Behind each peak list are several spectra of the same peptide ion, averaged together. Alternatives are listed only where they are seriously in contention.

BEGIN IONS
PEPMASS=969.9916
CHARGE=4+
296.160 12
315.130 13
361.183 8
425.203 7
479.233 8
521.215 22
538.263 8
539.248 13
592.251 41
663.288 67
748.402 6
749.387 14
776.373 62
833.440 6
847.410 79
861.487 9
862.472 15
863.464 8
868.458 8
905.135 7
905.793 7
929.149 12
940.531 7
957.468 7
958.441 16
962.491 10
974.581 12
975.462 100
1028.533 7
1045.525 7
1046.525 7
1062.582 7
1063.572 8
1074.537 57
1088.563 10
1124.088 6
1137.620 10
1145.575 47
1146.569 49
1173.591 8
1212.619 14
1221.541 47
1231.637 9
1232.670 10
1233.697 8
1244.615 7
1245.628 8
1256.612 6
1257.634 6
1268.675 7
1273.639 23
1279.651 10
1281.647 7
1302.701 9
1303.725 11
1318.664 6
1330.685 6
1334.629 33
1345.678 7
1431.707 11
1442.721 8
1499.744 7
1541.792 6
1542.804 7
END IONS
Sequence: QIAEN[+0.9840]PILLYMKGSPKLPSC[+57.0215]GFSAQAVQALAAC[+57.0215]GER (fairly confident)
Modified residues: deamidation on N5, carbamidomethylation on C20 and carbamidomethylation on C33; Molecular formula: C169H274N46O52S3; Calculated mass: 3875.9372 Da; Intensity explained: 66%; From protein: Glutaredoxin 4 (grxD, P0AC69)
Peak assignments:
b3-NH3: 296.160
y3: 361.183
b4-NH3: 425.203
y9-H2O 2+: 479.233
y4: 521.215
b5-H2O: 539.248
y5: 592.251
y6: 663.288
b7-H2O: 749.387
y7: 776.373
y8: 847.410
b8-H2O: 862.472
b8-NH3: 863.464
b17-H2O 2+: 940.531
y9-H2O: 957.468
y9-NH3: 958.441
y9: 975.462
y10: 1074.537
y11: 1145.575
y11 isotope: 1146.569
y34 3+: 1212.619
y12-NH3: 1256.612
y12-NH3 isotope: 1257.634
y12: 1273.639
y14: 1431.707
b14-H2O: 1541.792
b14-NH3: 1542.804

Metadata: The sample comes from Escherichia coli. Fragmentation method: HCD.